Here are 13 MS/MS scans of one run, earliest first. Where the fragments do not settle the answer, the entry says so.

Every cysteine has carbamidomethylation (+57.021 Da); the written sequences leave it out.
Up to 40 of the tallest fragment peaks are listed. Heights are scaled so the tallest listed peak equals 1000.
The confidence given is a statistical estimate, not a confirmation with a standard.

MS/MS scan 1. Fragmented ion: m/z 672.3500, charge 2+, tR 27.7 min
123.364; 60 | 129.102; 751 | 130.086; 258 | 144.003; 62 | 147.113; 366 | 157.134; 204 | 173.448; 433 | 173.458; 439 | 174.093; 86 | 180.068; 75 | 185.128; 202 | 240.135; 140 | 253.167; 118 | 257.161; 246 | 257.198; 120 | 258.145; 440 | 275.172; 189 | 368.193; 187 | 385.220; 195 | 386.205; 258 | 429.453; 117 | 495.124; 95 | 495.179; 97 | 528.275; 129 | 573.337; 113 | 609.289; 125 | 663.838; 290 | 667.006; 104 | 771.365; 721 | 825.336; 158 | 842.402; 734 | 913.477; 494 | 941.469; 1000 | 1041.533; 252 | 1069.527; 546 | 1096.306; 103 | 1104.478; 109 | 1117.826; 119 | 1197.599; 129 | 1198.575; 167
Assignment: IREEQN(deam)AVQQK - 98%
Peak identities:
129.10 y1-H2O
130.09 y1-NH3
147.11 y1
253.17 b2-NH3
257.16 y2-H2O
258.15 y2-NH3
275.17 y2
385.22 y3-H2O
386.21 y3-NH3
528.28 b4
573.34 y5
663.84 prec-NH3^2+
771.37 b6
842.40 b7
913.48 a8
941.47 b8
1041.53 a9
1069.53 b9
1197.60 b10

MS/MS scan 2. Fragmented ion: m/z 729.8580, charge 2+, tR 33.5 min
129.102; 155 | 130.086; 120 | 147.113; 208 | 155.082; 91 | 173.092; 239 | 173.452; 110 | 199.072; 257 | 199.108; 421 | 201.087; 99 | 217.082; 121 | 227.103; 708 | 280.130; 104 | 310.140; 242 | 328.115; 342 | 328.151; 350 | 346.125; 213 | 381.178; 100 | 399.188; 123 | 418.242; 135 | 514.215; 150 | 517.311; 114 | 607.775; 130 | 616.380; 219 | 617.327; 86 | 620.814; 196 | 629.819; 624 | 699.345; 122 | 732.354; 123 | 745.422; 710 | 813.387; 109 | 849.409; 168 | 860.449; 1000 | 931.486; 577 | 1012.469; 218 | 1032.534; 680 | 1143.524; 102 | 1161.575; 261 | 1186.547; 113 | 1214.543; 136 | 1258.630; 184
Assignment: EAPETAN(deam)EVVRDK - 99%
Peak identities:
129.10 y1-H2O
130.09 y1-NH3
147.11 y1
173.09 a2
199.11 int(PE-CO)
201.09 b2
227.10 int(PE)
280.13 b3-H2O
310.14 int(PET-H2O)
328.15 int(PET)
399.19 int(APET)
418.24 y3
514.22 int(PETAN(deam))
517.31 y4
616.38 y5
620.81 y11-H2O^2+
629.82 y11^2+
745.42 y6
860.45 y7
931.49 y8
1032.53 y9
1161.58 y10
1258.63 y11

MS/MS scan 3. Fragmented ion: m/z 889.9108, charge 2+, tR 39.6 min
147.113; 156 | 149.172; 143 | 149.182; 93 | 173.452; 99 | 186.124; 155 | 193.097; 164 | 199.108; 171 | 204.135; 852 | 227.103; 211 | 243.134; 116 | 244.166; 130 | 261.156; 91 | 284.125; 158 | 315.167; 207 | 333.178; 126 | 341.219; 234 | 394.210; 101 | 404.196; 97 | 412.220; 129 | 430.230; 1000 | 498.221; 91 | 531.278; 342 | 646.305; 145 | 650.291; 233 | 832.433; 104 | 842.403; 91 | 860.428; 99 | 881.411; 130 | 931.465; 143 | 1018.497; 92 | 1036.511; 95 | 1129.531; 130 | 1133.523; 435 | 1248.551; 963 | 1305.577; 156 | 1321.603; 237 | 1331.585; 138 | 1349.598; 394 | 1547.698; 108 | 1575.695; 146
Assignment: GYGESRPIASN(deam)DTPEGK - 99%
Peak identities:
147.11 y1
186.12 y2-H2O
193.10 a2
199.11 int(TP)
204.14 y2
227.10 int(PE)
284.13 int(PEG)
315.17 y3-H2O
333.18 y3
412.22 y4-H2O
430.23 y4
531.28 y5
646.31 y6
650.29 b6
832.43 a8
860.43 b8
931.47 b9
1018.50 b10
1129.53 y11
1133.52 b11
1248.55 b12
1321.60 a13
1331.59 b13-H2O
1349.60 b13
1547.70 a15
1575.70 b15

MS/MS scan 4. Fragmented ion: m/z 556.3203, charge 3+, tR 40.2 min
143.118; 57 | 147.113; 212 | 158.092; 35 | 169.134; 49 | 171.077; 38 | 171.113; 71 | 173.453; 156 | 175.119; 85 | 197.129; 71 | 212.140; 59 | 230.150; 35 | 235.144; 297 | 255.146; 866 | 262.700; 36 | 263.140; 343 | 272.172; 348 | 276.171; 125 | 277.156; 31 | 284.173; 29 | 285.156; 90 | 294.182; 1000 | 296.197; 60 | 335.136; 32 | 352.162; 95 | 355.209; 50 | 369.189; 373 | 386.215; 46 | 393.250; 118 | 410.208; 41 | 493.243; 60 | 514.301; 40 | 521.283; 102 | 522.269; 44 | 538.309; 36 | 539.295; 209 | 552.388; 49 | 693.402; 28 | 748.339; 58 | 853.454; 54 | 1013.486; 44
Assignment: KKPVVVCGDLNVAHK isolated at M+3 - 85%; or anything else - 15%
Peak identities:
147.11 y1
284.17 y2
355.21 y3
552.39 b5
853.45 y8
1013.49 y9

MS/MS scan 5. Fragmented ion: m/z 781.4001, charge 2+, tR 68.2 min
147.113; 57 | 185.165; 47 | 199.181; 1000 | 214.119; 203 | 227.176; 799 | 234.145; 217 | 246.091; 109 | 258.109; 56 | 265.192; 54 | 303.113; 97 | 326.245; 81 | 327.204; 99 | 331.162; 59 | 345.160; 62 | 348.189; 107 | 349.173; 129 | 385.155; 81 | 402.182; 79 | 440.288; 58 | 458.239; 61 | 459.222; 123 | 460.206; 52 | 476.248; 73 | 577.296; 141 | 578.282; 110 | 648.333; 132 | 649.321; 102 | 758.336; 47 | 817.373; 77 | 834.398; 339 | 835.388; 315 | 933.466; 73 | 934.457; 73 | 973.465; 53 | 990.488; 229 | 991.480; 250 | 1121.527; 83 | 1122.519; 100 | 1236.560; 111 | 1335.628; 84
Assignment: IIVN(deam)MGVGEATQNSK - 30%; or IIVNMGVGEATQN(deam)SK - 10%; or anything else - 60%
Too few site-determining ions to place the modification firmly.
Peak identities, taking the likeliest candidate:
147.11 y1
199.18 a2
214.12 int(GVG)
227.18 b2
234.15 y2
258.11 int(GEA)
326.25 b3
331.16 y3-NH3
345.16 int(MGVG)
348.19 y3
458.24 y4-H2O
459.22 y4-NH3
476.25 y4
577.30 y5
648.33 y6
817.37 y8-NH3
834.40 y8
933.47 y9
973.47 y10-NH3
990.49 y10
1121.53 y11
1236.56 y12
1335.63 y13

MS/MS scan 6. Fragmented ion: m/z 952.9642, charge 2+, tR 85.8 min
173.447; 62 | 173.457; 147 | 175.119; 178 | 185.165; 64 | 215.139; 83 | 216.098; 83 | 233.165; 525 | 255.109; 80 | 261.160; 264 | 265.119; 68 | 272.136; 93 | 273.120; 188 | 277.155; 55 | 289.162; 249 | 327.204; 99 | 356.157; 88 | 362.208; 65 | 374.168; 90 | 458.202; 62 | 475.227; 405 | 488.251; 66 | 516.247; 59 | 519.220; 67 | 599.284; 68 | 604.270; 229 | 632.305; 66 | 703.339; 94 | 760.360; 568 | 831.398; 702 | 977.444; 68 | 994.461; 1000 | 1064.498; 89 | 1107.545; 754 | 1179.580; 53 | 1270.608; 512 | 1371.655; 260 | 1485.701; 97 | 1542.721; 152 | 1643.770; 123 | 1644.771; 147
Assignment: FLTGNTYLYAGVEGENR isolated at M+1 - 98%
Peak identities:
175.12 y1
215.14 int(LT)
216.10 int(NT)
233.17 a2
255.11 int(TGN-H2O)
261.16 b2
265.12 int(TY)
272.14 y2-NH3
273.12 int(TGN)
277.16 int(YL)
289.16 y2
362.21 b3
374.17 int(TGNT)
458.20 y4-NH3
475.23 y4
516.25 b5-NH3
604.27 y5
703.34 y6
760.36 y7
831.40 y8
994.46 y9
1107.55 y10
1270.61 y11
1371.66 y12
1485.70 y13
1542.72 y14
1643.77 y15
1644.77 y15 isotope

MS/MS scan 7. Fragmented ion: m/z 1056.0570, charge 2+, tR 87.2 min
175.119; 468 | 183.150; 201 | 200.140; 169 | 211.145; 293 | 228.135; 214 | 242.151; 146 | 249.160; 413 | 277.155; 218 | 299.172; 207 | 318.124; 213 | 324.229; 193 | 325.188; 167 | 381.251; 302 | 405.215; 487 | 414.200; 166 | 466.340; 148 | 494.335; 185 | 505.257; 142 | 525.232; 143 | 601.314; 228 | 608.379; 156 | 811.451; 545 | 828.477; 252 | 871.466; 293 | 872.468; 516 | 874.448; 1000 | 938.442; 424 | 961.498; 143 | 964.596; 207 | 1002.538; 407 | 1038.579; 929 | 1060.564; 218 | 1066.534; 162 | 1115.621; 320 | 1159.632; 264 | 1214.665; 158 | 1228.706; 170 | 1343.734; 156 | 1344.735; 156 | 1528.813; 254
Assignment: YIQLGQDIIKPYNEM(ox)IR isolated at M+1 - 80%; or anything else - 20%
Peak identities:
175.12 y1
249.16 a2
277.16 b2
299.17 int(QLG)
405.22 b3
414.20 int(LGQD)
874.45 y7-CH4SO
938.44 y7
1002.54 y8-CH4SO
1066.53 y8
1115.62 y9-CH4SO
1228.71 y10-CH4SO
1343.73 y11-CH4SO
1344.74 y11-CH4SO isotope
1528.81 b13-H2O

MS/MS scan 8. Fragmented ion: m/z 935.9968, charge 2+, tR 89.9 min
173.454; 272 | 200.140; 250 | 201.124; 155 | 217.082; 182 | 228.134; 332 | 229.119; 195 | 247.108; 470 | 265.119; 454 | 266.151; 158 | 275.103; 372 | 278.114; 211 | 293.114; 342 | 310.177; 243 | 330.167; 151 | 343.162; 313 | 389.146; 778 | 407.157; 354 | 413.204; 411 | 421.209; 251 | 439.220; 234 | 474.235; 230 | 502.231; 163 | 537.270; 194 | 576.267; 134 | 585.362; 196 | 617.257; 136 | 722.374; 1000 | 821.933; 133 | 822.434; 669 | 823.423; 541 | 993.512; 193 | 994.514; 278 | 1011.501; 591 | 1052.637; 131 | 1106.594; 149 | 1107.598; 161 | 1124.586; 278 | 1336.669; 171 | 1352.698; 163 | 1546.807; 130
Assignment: LNPPLNDLGISQAYQAR isolated at M+1 - 65%; or LNPPLN(deam)DLGISQAYQAR - 15%; or anything else - 20%
Either deamidation, or the instrument picked a heavier isotope.
Peak identities, taking the likeliest candidate:
200.14 a2
228.13 b2
821.93 y15^2+
822.43 y15^2+ isotope
993.51 y9
994.51 y9 isotope
1106.59 y10
1107.60 y10 isotope

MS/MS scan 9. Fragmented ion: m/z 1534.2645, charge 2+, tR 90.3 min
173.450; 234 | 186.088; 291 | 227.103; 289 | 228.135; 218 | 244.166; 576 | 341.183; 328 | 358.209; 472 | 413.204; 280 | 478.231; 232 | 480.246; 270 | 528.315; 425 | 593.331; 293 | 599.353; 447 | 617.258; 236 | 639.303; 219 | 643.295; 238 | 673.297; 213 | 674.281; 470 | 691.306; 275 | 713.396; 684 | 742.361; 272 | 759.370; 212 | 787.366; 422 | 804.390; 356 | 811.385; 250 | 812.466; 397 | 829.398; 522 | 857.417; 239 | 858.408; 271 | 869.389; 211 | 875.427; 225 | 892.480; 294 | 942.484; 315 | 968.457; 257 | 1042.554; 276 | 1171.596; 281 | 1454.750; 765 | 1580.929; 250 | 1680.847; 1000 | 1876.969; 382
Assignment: ANLN(deam)GYGIASTQPVPEPSVETEVNAGINPK - 90%
Peak identities:
186.09 b2
227.10 int(PE)
228.14 int(NL)
244.17 y2
341.18 y3-NH3
358.21 y3
413.20 int(EPSV)
528.32 y5
599.35 y6
617.26 b6-NH3
639.30 int(PEPSVE)
643.30 int(PSVETE)
673.30 b7-H2O
674.28 b7-NH3
691.31 b7
713.40 y7
787.37 b8-NH3
804.39 b8
812.47 y8
857.42 b9-H2O
858.41 b9-NH3
875.43 b9
1042.55 y10
1171.60 y11
1454.75 y14
1680.85 y16
1876.97 y18

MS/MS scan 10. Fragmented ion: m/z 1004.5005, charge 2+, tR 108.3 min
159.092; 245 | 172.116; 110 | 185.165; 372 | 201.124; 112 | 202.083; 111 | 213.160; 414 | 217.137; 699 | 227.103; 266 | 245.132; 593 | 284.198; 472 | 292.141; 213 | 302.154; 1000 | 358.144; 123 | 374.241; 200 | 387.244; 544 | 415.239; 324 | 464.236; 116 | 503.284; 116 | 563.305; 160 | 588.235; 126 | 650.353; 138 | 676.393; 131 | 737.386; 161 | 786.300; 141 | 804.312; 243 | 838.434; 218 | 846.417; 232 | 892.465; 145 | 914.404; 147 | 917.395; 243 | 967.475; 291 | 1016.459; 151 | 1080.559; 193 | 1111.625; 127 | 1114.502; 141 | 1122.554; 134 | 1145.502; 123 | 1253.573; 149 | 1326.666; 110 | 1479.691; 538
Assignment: MIGILPEMTESEIVESTK isolated at M+1 - 99%
Peak identities:
217.14 a2
245.13 b2
284.20 int(IGI)
302.15 b3
358.14 int(PEM)
387.24 a4
415.24 b4
464.24 y4
563.31 y5
588.24 int(PEMTE)
676.39 y6
892.47 y8
1122.55 y10
1479.69 y13

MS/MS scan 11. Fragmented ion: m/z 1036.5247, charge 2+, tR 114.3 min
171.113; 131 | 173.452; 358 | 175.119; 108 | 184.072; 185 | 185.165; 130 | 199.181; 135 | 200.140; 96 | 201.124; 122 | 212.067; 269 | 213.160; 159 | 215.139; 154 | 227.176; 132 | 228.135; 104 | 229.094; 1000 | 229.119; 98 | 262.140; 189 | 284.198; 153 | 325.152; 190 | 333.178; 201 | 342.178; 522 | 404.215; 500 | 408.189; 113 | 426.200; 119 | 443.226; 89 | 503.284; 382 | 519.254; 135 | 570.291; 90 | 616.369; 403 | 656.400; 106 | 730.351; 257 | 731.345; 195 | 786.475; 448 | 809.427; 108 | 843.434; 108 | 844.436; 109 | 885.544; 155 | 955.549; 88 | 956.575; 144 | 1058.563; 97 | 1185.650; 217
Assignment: NNLTTN(deam)DINDAVGIIVAADK - 85%; or NNLTTNDINDAVGIIVAADK isolated at M+1 - 5%
Either deamidation, or the instrument picked a heavier isotope.
Peak identities, taking the likeliest candidate:
171.11 int(AV)
185.17 int(IV-CO)
199.18 int(II-CO)
200.14 int(NL-CO)
201.12 int(DI-CO)
212.07 b2-NH3
213.16 int(IV)
215.14 int(LT)
227.18 int(II)
228.14 int(NL)
229.09 b2
229.12 int(DI)
262.14 y2
284.20 int(GII)
325.15 b3-NH3
333.18 y3
342.18 b3
404.22 y4
426.20 b4-NH3
443.23 b4
503.28 y5
616.37 y6
786.48 y8
885.54 y9
956.58 y10
1185.65 y12

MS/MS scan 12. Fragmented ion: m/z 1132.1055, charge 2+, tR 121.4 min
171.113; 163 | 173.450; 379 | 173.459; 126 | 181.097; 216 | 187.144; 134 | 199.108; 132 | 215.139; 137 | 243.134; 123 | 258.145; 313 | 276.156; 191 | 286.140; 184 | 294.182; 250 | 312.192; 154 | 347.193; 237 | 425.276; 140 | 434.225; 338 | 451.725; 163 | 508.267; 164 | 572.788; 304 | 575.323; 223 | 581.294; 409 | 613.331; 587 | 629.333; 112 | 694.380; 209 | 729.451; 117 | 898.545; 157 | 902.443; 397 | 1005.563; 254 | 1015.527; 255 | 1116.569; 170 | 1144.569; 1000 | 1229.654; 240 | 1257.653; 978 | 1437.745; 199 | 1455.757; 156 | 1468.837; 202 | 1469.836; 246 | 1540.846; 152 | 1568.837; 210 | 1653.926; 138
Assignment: RLVEDSMAIELPTIIFSAEK isolated at M+1 - 99%
Peak identities:
171.11 int(PT-CO)
181.10 int(PT-H2O)
187.14 int(TI-CO)
199.11 int(PT)
215.14 int(TI)
243.13 int(IE)
258.15 y2-H2O
276.16 y2
294.18 int(LPT-H2O)
312.19 int(LPT)
347.19 y3
425.28 int(LPTI)
434.23 y4
572.79 b10^2+
581.29 y5
613.33 b5
629.33 b11^2+
694.38 y6
902.44 b8
1005.56 y9
1015.53 b9
1116.57 a10
1144.57 b10
1229.65 a11
1257.65 b11
1437.75 b13-H2O
1455.76 b13
1540.85 a14
1568.84 b14

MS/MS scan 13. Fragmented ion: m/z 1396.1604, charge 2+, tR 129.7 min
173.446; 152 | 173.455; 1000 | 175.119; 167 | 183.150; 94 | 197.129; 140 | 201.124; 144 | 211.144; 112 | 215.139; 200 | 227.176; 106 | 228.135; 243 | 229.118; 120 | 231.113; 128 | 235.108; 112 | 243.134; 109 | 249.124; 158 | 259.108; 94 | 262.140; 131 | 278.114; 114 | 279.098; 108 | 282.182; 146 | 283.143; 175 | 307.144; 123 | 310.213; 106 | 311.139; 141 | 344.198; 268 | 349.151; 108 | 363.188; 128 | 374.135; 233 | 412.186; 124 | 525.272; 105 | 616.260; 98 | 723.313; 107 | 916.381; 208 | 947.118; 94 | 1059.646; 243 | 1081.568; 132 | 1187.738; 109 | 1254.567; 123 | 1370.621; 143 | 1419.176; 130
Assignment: LTFYLMPMVHWPESMATYDITDK isolated at M+2 - 60%; or anything else - 40%
Peak identities:
197.13 b2-H2O
215.14 b2
262.14 y2
344.20 b3-H2O
363.19 y3
525.27 b4
1370.62 y12

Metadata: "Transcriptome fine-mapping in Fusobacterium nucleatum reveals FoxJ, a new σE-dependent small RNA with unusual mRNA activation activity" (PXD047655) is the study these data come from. The sample was obtained from Fusobacterium nucleatum subsp. nucleatum ATCC 23726. Experimental condition: strain: ATCC 23726; material: cells; genome: NZ_CP028109.1. Protease for the digest: trypsin. The spectra come from Orbitrap Fusion, and fragmentation was by HCD.